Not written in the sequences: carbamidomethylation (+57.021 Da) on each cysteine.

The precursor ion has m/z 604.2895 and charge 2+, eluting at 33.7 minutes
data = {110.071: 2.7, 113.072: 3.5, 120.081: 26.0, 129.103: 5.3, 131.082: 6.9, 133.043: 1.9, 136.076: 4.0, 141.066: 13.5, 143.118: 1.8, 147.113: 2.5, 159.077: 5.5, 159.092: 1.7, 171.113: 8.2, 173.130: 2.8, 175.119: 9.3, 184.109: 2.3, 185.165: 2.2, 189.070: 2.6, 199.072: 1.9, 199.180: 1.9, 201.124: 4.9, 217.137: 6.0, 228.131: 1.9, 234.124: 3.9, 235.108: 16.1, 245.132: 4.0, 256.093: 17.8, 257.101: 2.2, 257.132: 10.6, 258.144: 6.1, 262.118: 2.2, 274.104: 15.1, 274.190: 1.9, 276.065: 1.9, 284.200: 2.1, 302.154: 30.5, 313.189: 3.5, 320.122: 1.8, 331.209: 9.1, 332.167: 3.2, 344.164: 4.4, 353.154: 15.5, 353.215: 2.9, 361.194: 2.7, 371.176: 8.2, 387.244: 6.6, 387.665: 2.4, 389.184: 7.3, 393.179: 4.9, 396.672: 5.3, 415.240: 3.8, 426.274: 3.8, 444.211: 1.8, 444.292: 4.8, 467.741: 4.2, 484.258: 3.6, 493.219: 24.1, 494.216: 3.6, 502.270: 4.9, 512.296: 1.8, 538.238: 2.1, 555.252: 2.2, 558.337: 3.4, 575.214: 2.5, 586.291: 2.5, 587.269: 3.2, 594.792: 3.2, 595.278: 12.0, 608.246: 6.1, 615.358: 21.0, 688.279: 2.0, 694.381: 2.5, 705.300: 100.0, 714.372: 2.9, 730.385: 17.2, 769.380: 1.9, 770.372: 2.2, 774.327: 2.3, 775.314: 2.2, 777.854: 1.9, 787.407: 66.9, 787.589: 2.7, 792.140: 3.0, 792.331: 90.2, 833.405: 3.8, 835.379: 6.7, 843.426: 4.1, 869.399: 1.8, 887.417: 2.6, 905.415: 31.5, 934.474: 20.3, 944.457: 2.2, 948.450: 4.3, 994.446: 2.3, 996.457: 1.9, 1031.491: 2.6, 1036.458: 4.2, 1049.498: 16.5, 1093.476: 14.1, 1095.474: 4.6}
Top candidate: GTDFGDGNLGVR
Estimated probability: 0.99
Modifications: none | Molecular formula: C50H78N16O19 | Theoretical neutral mass: 1206.5629 Da | Intensity explained: 33% | Protein: Eukaryotic elongation factor 2 kinase (Eef2k, O08796) | Species: Mus musculus | Neutral mass: 1206.564 Da | Order taken from the database: G1-T2
Explained peaks: 120.081 immonium F | 131.082 a2+ | 141.066 b2-H2O+ | 159.077 b2+ | 175.119 y1+ | 256.093 b3-H2O+ | 274.104 b3+ | 274.190 y2+ | 320.122 internal DFG | 331.209 y3+ | 444.292 y4+ | 467.741 y9++ | 558.337 y5+ | 575.214 b6-H2O+ | 595.278 precursor-H2O++ | 615.358 y6+ | 730.385 y7+ | 787.407 y8+ | 934.474 y9+ | 1031.491 y10-H2O+ | 1049.498 y10+
Probably co-isolated: LGMLSPDGTCR (2+, m/z 603.78): 171.113 b2+ | 302.154 b3+ | 415.240 b4+ | 493.219 y4+ | 502.270 b5+ | 608.246 y5+ | 705.300 y6+ | 792.331 y7+ | 905.415 y8+ | 1036.458 y9+ | 1093.476 y10+

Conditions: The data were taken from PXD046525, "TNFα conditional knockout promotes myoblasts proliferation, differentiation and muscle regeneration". The specimen is from Mus musculus. The sample: material: primary myoblasts; genotype: floxed control (Tnf flox); time: 2 days differentiation; extract: cytoplasmic protein fraction. The peptides come from proteins digested with trypsin. Run on Orbitrap Exploris 480, fragmented with HCD.